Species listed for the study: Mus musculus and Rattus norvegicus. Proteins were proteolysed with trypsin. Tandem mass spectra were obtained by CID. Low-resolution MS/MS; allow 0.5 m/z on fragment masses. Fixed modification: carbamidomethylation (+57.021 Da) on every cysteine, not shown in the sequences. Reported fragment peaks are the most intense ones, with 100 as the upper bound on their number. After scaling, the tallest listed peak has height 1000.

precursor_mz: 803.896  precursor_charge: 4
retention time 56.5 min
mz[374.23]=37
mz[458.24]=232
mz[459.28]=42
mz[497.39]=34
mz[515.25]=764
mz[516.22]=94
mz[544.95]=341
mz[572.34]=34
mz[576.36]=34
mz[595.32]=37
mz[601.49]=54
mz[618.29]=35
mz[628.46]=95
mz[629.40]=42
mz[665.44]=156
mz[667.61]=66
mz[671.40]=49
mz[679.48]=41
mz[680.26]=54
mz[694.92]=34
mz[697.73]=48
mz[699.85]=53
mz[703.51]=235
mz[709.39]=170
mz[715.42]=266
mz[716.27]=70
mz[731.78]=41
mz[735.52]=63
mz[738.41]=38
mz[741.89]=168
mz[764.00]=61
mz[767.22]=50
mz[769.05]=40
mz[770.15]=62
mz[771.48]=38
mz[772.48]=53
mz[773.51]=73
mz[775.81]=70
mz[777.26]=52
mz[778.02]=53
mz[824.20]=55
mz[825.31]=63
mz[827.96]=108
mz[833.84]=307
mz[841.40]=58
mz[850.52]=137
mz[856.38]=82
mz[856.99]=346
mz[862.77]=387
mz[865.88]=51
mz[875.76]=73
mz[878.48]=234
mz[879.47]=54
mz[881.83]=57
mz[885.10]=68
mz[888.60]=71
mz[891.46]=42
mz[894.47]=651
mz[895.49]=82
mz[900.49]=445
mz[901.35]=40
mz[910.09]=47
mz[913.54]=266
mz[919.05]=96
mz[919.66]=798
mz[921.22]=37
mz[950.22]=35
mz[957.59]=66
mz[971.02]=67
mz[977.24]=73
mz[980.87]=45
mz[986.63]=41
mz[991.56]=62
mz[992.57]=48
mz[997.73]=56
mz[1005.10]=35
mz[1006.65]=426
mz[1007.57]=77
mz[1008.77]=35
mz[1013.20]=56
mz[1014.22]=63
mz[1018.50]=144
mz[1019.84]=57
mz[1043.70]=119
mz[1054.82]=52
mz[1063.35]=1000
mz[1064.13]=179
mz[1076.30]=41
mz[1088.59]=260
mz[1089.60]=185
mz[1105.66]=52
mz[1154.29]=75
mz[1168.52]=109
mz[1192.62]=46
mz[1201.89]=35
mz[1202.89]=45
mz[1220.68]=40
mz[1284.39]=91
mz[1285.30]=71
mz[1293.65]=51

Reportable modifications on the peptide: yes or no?
None to report.

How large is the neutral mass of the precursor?
The m/z less the proton mass (1.00728), all multiplied by 4, is 3211.555 Da.

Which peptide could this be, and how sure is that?
1) ASNPAGSGPNHHAPQLSSDSVLPLYSLGPGER (prob. 99%)

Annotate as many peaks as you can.
458.24: y4, 459.28: y4 iso1, 515.25: y5, 516.22: y5 iso1, 544.95: y10++, 628.46: y6, 629.40: y6 iso1, 709.39: b22+++, 715.42: y7, 716.27: y7 iso1, 833.84: b25+++, 856.38: b18++, 862.77: b26+++, 878.48: y8, 879.47: y8 iso1, 900.49: b27+++, 913.54: b19++, 991.56: y9, 992.57: y9 iso1, 1006.65: b21++, 1043.70: y20++, 1063.35: b22++, 1088.59: y10, 1089.60: y10 iso1, 1168.52: b24++, 1284.39: b26-H2O++